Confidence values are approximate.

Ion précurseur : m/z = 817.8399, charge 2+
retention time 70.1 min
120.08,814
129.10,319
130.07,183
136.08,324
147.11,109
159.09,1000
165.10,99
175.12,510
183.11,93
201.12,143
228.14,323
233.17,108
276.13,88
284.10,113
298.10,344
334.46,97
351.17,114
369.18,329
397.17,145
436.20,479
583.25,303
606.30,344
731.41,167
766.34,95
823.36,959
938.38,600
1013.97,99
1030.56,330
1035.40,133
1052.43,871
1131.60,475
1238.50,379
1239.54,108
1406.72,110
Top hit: [Gln->pyro-Glu]-QGEVWNDGC[Carbamidomethyl]GLTC[Carbamidomethyl]R
Match confidence: 99%
Runners-up: none in contention
Elemental formula: C66H99N21O24S2; Monoisotopic mass: 1633.6613 Da; Error: +2.4 ppm; Matched intensity: 61%; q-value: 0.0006; Species: Dreissena polymorpha; Order not fixed by the main ion series: Q1-E3, G10-L11, T12-C13
Ions assigned:
mz,ion
159.09,imm(W)
175.12,y(1)
298.10,b(3)
369.18,a(4)
397.17,b(4)
436.20,y(3)
583.25,b(5)
606.30,y(5)
766.34,y(6)
823.36,y(7)
938.38,y(8)
1035.40,y(9)-NH3
1052.43,y(9)
1238.50,y(10)

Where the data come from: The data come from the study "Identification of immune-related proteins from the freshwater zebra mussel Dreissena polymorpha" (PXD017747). Sample species: Dreissena polymorpha. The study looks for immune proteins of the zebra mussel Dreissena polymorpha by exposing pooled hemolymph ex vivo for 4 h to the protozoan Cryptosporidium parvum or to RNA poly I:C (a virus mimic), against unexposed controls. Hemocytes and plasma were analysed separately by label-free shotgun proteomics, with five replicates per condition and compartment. Proteins were subjected to digestion with trypsin. Spectra from Q Exactive HF.